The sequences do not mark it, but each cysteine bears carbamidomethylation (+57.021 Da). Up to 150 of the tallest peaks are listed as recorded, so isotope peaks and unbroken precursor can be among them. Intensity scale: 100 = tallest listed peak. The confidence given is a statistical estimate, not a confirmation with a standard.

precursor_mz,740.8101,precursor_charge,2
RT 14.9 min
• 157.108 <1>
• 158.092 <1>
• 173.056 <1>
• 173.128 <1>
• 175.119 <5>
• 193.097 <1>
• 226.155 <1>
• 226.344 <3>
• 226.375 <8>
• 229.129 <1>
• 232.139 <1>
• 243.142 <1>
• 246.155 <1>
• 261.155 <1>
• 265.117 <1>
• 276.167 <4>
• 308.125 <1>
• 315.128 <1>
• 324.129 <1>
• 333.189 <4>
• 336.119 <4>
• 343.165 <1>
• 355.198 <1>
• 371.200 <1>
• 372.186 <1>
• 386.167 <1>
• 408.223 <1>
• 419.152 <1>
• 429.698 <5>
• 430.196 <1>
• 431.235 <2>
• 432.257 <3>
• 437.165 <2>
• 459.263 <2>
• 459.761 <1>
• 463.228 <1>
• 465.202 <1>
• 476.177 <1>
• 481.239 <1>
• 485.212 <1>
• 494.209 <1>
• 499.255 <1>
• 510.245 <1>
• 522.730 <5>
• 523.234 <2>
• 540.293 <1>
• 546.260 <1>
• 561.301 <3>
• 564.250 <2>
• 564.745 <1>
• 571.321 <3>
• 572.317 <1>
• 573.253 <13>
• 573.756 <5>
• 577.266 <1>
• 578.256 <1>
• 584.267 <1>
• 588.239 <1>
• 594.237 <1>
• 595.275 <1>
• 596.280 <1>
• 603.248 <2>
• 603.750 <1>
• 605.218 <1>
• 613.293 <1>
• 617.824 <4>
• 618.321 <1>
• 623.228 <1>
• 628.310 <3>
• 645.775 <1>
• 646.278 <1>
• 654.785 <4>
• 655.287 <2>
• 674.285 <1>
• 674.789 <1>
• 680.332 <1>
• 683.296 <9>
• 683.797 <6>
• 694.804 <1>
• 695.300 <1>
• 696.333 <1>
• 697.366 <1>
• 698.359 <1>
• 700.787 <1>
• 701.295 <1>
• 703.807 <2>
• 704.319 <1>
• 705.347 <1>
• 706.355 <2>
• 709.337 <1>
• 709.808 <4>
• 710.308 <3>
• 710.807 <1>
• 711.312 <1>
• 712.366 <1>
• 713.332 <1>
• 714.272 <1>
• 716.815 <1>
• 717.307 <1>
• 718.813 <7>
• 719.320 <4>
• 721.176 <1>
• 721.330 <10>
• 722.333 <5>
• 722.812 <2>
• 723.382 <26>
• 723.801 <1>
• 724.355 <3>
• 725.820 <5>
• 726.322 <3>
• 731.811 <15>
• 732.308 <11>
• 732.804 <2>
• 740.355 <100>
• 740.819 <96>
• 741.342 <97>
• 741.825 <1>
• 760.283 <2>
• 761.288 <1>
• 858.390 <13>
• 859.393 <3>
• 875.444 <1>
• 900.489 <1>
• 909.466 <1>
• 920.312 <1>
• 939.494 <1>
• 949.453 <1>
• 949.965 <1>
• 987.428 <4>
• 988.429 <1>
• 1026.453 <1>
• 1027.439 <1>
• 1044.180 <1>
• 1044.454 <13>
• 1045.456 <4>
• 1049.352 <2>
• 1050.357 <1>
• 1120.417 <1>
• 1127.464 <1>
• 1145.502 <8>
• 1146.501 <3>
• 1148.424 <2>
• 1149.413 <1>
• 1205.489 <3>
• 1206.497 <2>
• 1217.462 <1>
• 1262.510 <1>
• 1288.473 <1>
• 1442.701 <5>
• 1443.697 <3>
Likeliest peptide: DGYTGEHCEVSAR [near certain]
PTMs: only the fixed ones; Formula: C59H89N19O24S; Cleavages seen: 12 of 12; Protein: Cadherin EGF LAG seven-pass G-type receptor 2 (CELSR2, Q9HCU4); Position in protein: 1316-1328; Observed mass: 1479.606 Da; Order not shown by the fragments: none
Fragment annotation: 157.108: y1-H2O | 158.092: y1-NH3 | 173.056: b2 | 175.119: y1 | 229.129: y2-NH3 | 246.155: y2 | 265.117: internal YT | 308.125: a3 | 324.129: internal GEH | 333.189: y3 | 336.119: b3 | 419.152: b4-H2O | 429.698: y7²⁺ | 430.196: y7²⁺ iso1 | 432.257: y4 | 437.165: b4 | 476.177: b5-H2O | 485.212: y8-H2O²⁺ | 522.730: y9²⁺ | 523.234: y9²⁺ iso1 | 561.301: y5 | 564.250: y10-H2O²⁺ | 573.253: y10²⁺ | 573.756: y10²⁺ iso1 | 605.218: b6-H2O | 623.228: b6 | 645.775: y11-H2O²⁺ | 646.278: y11-H2O²⁺ iso1 | 654.785: y11²⁺ | 655.287: y11²⁺ iso1 | 674.285: y12-H2O²⁺ | 674.789: y12-H2O²⁺ iso1 | 683.296: y12²⁺ | 683.797: y12²⁺ iso1 | 721.330: y6 | 722.333: y6 iso1 | 731.811: prec-H2O²⁺ | 732.308: prec-H2O²⁺ iso1 | 732.804: prec-H2O²⁺ iso2 | 760.283: b7 | 761.288: b7 iso1 | 858.390: y7 | 859.393: y7 iso1 | 920.312: b8 | 987.428: y8 | 988.429: y8 iso1 | 1026.453: y9-H2O | 1027.439: y9-NH3 | 1044.454: y9 | 1045.456: y9 iso1 | 1049.352: b9 | 1050.357: b9 iso1 | 1145.502: y10 | 1146.501: y10 iso1 | 1148.424: b10 | 1217.462: b11-H2O | 1288.473: b12-H2O

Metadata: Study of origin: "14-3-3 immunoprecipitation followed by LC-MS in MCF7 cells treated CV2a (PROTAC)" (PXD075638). Organism of origin: Homo sapiens. Recorded for this sample: strain: MCF7; material: cells; extract: pan-14-3-3 immunoprecipitation. Protease: trypsin. Tandem mass spectra were obtained on Orbitrap Exploris 480 by means of HCD fragmentation.